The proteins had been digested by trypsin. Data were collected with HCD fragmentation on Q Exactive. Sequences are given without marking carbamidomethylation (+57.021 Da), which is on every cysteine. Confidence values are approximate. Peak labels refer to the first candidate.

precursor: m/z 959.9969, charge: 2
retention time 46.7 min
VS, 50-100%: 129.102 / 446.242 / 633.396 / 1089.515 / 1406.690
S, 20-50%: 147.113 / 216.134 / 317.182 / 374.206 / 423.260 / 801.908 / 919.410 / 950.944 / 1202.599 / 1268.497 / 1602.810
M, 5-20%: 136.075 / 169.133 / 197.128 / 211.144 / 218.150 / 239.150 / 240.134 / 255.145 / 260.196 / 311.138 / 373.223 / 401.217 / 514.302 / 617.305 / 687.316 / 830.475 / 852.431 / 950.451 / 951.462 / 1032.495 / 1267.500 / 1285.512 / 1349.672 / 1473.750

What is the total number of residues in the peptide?
The peptide is 19 residues long.

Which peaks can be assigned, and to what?
ion	m/z
y1-H2O	129.102
y1	147.113
internal-PV-CO	169.133
internal-PV	197.128
b2	216.134
y2	218.150
b3	317.182
internal-PVGF	401.217
y4	446.242
internal-PVGFI	514.302
y6	617.305
y16^2	801.908
b8	830.475
y17^2	852.431
y9	919.410
y10	1032.495
y11	1089.515
y12	1202.599
y13	1349.672
y14	1406.690
b15	1473.750
y16	1602.810

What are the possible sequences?
SKTPVGFIGLGNMGNPMAK, 99%

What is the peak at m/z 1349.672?
The peak at m/z 1349.672 is y13: the last 13 residues (FIGLGNMGNPMAK), charge 1+.

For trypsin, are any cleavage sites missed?
Missed cleavage count: 1; located after K2.

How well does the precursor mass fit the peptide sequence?
From the calculated m/z, 959.9975, an error of -0.6 ppm follows.